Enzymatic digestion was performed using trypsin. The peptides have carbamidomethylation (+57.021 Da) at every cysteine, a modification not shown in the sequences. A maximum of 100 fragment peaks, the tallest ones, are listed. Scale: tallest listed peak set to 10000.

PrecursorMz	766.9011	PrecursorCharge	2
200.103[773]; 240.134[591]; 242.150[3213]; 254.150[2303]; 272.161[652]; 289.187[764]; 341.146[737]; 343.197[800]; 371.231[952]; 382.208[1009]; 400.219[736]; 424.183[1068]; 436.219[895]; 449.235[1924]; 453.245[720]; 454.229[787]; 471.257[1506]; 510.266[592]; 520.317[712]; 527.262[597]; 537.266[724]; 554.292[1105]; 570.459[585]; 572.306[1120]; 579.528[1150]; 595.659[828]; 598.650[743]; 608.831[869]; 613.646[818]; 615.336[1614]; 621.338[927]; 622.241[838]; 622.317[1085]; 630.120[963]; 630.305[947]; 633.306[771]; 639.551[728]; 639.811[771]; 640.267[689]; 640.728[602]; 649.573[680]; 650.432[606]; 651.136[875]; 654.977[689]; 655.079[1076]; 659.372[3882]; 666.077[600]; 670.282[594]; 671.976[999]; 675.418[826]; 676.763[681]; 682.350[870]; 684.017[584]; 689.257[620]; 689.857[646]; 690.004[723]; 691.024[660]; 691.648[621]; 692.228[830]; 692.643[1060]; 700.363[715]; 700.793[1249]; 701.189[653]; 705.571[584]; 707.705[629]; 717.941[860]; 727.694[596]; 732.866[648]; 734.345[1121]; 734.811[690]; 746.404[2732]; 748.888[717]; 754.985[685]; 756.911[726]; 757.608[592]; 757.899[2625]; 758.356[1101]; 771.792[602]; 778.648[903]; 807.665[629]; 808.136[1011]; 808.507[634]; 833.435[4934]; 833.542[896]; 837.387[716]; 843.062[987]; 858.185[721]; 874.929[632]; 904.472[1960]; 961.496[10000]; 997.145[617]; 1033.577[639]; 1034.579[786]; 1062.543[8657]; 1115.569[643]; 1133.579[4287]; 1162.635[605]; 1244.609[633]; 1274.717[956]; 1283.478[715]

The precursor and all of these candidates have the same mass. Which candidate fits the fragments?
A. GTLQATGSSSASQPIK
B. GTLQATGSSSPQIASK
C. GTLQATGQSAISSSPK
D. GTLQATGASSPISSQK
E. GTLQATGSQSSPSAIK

The peptide is GTLQATGASSPISSQK (D).

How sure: very high, 99%
Explained peaks: 200.103 int(QA), 242.150 int(LQ), 254.150 b3-H2O, 272.161 b3, 343.197 int(TLQ), 382.208 b4-H2O, 400.219 b4, 449.235 y4, 453.245 b5-H2O, 454.229 b5-NH3, 471.257 b5, 554.292 b6-H2O, 572.306 b6, 622.317 y13-H2O 2+, 659.372 y6, 682.350 b8-H2O, 700.363 b8, 746.404 y7, 757.899 precursor-H2O 2+, 833.435 y8, 904.472 y9, 961.496 y10, 1062.543 y11, 1115.569 y12-H2O, 1133.579 y12, 1244.609 y13-NH3